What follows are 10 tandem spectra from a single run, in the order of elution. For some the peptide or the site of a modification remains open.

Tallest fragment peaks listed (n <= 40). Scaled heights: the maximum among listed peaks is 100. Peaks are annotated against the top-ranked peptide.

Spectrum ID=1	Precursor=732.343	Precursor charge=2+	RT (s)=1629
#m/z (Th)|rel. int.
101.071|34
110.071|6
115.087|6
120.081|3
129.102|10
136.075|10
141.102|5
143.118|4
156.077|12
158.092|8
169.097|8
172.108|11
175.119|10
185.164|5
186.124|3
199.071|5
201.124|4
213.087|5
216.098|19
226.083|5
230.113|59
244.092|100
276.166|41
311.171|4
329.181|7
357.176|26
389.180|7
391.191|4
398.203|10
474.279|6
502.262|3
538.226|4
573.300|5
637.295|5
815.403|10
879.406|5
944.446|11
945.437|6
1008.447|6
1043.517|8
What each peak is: {"175.119": "y1 +R", "276.166": "y2 +T", "391.191": "y3 +D", "538.226": "y4 +M[+15.9949]", "637.295": "y5 +V", "879.406": "y7 +NQ", "1008.447": "y8 +E", "244.092": "b2 +[+57.0215]-AD", "357.176": "b3 +I", "158.092": "y1-NH3", "573.300": "y5-CH4SO", "815.403": "y7-CH4SO", "944.446": "y8-CH4SO", "1043.517": "y9-CH4SO", "226.083": "b2-H2O", "101.071": "a1", "216.098": "a2", "329.181": "a3"}
Ranked matches: {"[+57.0215]-ADIVENQVM[+15.9949]DTR": "70%"}
Observed mass: 1462.671 Da

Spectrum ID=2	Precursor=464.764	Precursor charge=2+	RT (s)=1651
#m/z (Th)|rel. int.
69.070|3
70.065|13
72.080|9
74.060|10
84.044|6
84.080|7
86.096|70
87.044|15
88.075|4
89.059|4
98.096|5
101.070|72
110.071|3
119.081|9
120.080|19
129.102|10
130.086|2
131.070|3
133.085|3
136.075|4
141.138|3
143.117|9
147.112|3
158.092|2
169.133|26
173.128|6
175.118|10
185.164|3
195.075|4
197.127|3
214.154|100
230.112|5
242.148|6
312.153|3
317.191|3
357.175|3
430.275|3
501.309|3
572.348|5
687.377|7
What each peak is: {"175.118": "y1 +R", "317.191": "y3 +AA", "430.275": "y4 +L", "501.309": "y5 +A", "572.348": "y6 +A", "687.377": "y7 +D", "242.148": "b2 +[+57.0215]-AI", "357.175": "b3 +D", "158.092": "y1-NH3", "101.070": "a1", "214.154": "a2", "86.096": "immonium L/I"}
Ranked matches: {"[+57.0215]-AIDAALAAR": "70%"}
Observed mass: 927.513 Da

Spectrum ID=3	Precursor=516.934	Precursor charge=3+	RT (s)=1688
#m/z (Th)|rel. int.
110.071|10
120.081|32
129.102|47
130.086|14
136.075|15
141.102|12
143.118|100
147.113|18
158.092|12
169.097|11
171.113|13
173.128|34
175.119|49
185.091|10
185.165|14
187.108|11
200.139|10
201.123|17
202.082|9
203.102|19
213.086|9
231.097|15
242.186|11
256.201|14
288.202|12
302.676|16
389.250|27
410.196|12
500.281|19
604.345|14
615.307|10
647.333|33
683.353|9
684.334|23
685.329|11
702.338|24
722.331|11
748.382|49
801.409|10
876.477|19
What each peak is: {"175.119": "y1 +R", "288.202": "y2 +L", "389.250": "y3 +T", "647.333": "y5 +EE", "748.382": "y6 +T", "500.281": "b5", "615.307": "b6 +D", "702.338": "b7 +S", "801.409": "b8 +V", "158.092": "y1-NH3", "169.097": "b2-NH3", "141.102": "b3-H2O(2+)", "684.334": "b7-H2O"}
Ranked matches: {"KGLNSDSVTEETLR": "99%"}
Explained intensity: 36%
Observed mass: 1547.780 Da
Peptide ends: one end was not made by the enzyme
Order taken from the database: K1-S5

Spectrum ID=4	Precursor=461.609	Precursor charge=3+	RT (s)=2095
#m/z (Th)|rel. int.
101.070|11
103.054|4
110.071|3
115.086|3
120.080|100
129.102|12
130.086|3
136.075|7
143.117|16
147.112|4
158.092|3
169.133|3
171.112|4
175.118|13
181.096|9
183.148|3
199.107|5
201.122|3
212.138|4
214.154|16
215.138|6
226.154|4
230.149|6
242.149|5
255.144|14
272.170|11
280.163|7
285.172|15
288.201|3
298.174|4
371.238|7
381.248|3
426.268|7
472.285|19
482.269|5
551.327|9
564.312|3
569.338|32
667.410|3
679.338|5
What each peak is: {"175.118": "y1 +R", "272.170": "y2 +P", "371.238": "y3 +V", "472.285": "y4 +T", "569.338": "y5 +P", "285.172": "y5(2+)", "242.149": "b2 +[+57.0215]-AL", "667.410": "b6", "158.092": "y1-NH3", "255.144": "y2-NH3", "551.327": "y5-H2O", "101.070": "a1", "214.154": "a2", "171.112": "internal-PT-CO", "181.096": "internal-PT-H2O", "199.107": "internal-PT", "201.122": "internal-TV", "226.154": "internal-KP", "280.163": "internal-PTV-H2O", "298.174": "internal-PTV", "426.268": "internal-KPTV", "120.080": "immonium F"}
Ranked matches: {"[+57.0215]-ALKPTVFPTVPR": "70%"}
Observed mass: 1381.805 Da

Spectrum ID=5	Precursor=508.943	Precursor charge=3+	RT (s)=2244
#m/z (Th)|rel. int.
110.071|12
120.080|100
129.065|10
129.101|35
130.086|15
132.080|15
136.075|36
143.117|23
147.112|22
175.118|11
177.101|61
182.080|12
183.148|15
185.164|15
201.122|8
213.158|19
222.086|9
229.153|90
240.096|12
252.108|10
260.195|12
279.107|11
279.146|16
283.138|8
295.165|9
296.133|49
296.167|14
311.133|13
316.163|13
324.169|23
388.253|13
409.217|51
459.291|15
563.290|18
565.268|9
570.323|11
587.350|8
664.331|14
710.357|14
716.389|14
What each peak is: {"147.112": "y1 +K", "260.195": "y2 +L", "388.253": "y4 +GA", "459.291": "y5 +A", "587.350": "y6 +Q", "716.389": "y7 +E", "296.133": "b2 +[+57.0215]-TH", "409.217": "b3 +L", "563.290": "b5 +PG", "710.357": "b6 +F", "129.101": "y1-H2O", "130.086": "y1-NH3", "570.323": "y6-NH3", "129.065": "internal-AG", "110.071": "immonium H", "120.080": "immonium F"}
Ranked matches: {"[+57.0215]-THLPGFVEQAGALK": "55%", "TH[+57.0215]LPGFVEQAGALK": "20%"}
Observed mass: 1523.807 Da

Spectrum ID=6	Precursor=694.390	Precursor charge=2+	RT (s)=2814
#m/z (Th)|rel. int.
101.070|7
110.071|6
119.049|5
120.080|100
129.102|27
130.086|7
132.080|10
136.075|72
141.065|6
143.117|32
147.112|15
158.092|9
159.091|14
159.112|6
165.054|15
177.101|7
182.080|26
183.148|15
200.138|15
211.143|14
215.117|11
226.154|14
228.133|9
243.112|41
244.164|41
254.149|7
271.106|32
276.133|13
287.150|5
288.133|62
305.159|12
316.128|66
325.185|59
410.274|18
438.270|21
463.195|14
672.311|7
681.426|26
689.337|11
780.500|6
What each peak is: nothing assigned
Ranked matches: no confident match
Observed mass: 1386.765 Da

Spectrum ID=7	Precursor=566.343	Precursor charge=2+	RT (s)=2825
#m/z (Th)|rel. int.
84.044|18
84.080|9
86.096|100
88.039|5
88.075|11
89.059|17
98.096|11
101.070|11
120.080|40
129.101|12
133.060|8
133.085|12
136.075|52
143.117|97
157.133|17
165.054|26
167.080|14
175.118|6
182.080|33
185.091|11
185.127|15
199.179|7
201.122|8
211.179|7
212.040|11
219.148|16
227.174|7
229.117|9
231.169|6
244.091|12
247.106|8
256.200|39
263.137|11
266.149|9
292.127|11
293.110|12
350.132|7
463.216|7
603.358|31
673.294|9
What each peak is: nothing assigned
Ranked matches: no confident match
Observed mass: 1130.671 Da

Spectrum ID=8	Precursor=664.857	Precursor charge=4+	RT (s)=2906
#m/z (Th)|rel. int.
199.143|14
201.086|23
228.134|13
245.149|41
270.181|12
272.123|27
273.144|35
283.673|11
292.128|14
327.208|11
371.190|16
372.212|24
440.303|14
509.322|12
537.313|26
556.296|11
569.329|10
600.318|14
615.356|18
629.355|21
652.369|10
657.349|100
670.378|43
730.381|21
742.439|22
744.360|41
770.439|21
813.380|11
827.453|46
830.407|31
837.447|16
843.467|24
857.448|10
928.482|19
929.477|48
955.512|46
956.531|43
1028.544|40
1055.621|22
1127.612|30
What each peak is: nothing assigned
Ranked matches: not identified
Observed mass: 2655.399 Da

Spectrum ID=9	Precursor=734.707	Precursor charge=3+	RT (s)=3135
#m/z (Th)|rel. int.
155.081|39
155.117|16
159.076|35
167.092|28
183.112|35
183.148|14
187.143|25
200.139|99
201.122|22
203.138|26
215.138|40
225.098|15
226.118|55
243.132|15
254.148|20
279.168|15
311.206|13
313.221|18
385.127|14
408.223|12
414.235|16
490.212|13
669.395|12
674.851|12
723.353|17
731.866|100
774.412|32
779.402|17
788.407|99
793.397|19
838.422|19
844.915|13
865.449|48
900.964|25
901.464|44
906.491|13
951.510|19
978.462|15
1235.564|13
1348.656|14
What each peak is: {"900.964": "y15(2+)", "226.118": "b2-H2O", "901.464": "y15(2+) M+1"}
Ranked matches: {"DKSAEDAKTIYEFTDTVIR": "55%", "EKFEDVPPHIRNIYEDAK via the M+2 peak": "5%"}
Observed mass: 2201.099 Da

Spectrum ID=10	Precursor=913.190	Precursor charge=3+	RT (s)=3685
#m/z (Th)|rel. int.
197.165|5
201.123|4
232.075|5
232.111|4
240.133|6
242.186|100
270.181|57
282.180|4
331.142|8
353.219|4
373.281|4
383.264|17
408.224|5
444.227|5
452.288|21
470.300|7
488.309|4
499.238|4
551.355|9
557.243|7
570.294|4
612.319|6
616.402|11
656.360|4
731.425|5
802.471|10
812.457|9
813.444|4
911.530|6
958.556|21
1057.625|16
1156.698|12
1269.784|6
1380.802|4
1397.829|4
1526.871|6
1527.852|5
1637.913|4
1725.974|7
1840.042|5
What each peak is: {"373.281": "y3 +LLK", "488.309": "y4 +D", "616.402": "y5 +K", "731.425": "y6 +D", "802.471": "y7 +A", "958.556": "y9 +GV", "1057.625": "y10 +V", "1156.698": "y11 +V", "1269.784": "y12 +L", "1397.829": "y13 +Q", "1526.871": "y14 +E", "1725.974": "y16 +AQ", "270.181": "b2 +[+57.0215]-VL", "383.264": "b3 +L", "470.300": "b4 +S", "1380.802": "y13-NH3", "1637.913": "y15-NH3", "911.530": "y17-NH3(2+)", "452.288": "b4-H2O", "551.355": "b5-H2O", "242.186": "a2", "201.123": "internal-LS", "232.075": "internal-AC[+57.0215]", "331.142": "internal-VAC[+57.0215]", "444.227": "internal-AC[+57.0215]VL"}
Ranked matches: {"[+57.0215]-VLLSVAC[+57.0215]VLAQEQLVVGVADKDLLK": "75%"}
Observed mass: 2736.548 Da

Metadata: Conditions of this sample: genotype: wild type. The proteins had been digested by trypsin. Fragmented using HCD.